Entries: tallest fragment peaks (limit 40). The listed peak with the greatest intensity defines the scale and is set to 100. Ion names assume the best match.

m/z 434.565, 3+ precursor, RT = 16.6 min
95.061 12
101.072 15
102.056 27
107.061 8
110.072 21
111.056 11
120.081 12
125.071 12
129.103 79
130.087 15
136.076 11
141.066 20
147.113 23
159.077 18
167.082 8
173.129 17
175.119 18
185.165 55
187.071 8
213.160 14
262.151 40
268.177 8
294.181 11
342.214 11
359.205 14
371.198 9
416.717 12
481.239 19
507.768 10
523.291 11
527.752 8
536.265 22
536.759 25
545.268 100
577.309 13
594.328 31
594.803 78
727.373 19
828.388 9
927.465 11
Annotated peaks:
175.119	y1+
262.151	y2+
359.205	y6++
416.717	y7++
481.239	y8++
545.268	y9++
594.803	y10++
213.160	b2+
371.198	b6++
536.265	y9-H2O++
536.759	y9-NH3++
185.165	a2+
101.072	imm Q
102.056	imm E
Assignment: IVQEDRAVESR (confident, 99%)
Explained intensity: 52% | Bonds covered: 8 of 10 | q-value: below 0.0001 | Measured neutral mass: 1300.673 Da

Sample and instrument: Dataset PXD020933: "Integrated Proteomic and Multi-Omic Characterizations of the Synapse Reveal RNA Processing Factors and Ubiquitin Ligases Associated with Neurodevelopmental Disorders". Organisms in this study: Homo sapiens and Mus musculus. Conditions of this sample: strain: hiPSC-derived induced neurons; material: induced neurons; time: 3 weeks; extract: postsynaptic density fraction. For digestion, trypsin was used. Which instrument and fragmentation? Q Exactive and HCD.